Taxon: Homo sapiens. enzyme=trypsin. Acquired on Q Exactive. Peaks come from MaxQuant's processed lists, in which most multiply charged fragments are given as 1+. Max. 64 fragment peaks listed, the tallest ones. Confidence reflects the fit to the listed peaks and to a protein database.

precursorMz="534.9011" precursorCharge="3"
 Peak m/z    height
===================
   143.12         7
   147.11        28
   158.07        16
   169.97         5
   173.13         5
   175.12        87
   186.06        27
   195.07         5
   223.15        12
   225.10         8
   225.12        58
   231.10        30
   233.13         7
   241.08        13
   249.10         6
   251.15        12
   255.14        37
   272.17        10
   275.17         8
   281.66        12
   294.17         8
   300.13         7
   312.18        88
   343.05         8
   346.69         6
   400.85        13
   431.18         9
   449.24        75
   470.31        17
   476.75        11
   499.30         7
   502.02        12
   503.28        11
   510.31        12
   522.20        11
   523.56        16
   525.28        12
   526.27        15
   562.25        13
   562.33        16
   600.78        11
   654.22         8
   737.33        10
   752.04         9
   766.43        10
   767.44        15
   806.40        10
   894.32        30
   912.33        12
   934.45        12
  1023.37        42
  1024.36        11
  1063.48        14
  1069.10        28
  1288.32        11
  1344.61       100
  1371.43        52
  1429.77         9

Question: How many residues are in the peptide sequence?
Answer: The peptide has 13 residues.

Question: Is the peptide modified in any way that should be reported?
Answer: Nope.

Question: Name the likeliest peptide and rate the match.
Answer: EEGSHEQDELHHR (0.99)

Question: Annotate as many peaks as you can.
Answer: 1344.61 [y11+] | 312.18 [y2+] | 175.12 [y1+] | 449.24 [y3+] | 225.12 [y3++] | 1023.37 [b9-H2O+] | 894.32 [b8-H2O+] | 231.10 [a2+] | 562.33 [y4+] | 1063.48 [y8+] | 241.08 [b2-H2O+] | 281.66 [y4++] | 223.15 [int LH-CO] | 912.33 [b8+] | 934.45 [y7+] | 251.15 [int LH] | 522.20 [b5-H2O+] | 600.78 [y9++] | 1024.36 [b9-NH3+] | 806.40 [y6+] | 737.33 [y12++] | 294.17 [y2-H2O+]